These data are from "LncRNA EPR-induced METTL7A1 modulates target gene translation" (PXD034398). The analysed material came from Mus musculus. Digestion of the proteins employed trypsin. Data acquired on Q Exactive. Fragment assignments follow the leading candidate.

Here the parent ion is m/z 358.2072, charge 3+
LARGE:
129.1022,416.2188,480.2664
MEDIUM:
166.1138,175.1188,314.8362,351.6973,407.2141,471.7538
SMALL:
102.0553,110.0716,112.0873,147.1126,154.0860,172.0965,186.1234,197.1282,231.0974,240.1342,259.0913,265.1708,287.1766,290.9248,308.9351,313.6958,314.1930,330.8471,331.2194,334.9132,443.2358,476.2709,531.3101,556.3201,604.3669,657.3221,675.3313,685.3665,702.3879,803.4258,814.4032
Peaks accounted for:
m/z 102.06: E immonium
m/z 112.09: R-NH3 immonium
m/z 166.11: y2++
m/z 175.12: y1
m/z 231.10: internal EE-CO
m/z 259.09: internal EE
m/z 287.18: y4++
m/z 314.19: y2-NH3
m/z 331.22: y2
m/z 351.70: y5++
m/z 407.21: y6-H2O++
m/z 416.22: y6++
m/z 443.24: y3-NH3
m/z 471.75: y7-NH3++
m/z 480.27: y7++
m/z 556.32: y4-NH3
m/z 685.37: y5-NH3
m/z 702.39: y5
m/z 814.40: y6-NH3
Ranking:
- LKEEIERR (0.99)
PTMs: none; Theoretical neutral mass: 1071.6037 Da; Precursor mass error: -3.6 ppm; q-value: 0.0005; Species: Mus musculus